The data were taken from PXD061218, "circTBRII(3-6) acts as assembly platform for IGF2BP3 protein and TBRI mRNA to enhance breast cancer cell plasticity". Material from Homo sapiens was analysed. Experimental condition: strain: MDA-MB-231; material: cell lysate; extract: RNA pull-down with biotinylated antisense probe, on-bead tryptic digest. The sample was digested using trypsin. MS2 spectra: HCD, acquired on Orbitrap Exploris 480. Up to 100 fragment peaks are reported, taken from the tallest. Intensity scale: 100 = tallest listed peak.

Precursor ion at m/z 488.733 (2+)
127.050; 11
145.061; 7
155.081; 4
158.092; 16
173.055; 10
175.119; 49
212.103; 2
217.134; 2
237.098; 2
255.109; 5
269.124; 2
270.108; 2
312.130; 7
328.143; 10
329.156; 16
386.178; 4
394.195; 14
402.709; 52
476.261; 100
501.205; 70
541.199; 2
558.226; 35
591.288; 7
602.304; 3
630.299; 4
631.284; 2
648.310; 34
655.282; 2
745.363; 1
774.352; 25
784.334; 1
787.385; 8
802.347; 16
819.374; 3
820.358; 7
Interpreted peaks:
  145.061 a2
  155.081 internal GP
  158.092 y1-NH3
  173.055 b2
  175.119 y1
  270.108 internal DGP
  312.130 b3-NH3
  328.143 b7++
  329.156 b3
  386.178 b4
  394.195 y7-NH3++
  402.709 y7++
  476.261 y4
  501.205 b5
  541.199 b6-NH3
  558.226 b6
  591.288 y5
  630.299 y6-H2O
  631.284 y6-NH3
  648.310 y6
  655.282 b7
  774.352 a8
  784.334 b8-H2O
  787.385 y7-NH3
  802.347 b8
Likeliest peptide: GDRGDGPFR, probability 99%
Formula: C40H61N15O14; Theoretical neutral mass: 975.4522 Da; Share of listed intensity explained: 93%; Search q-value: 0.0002; Observed mass: 975.451 Da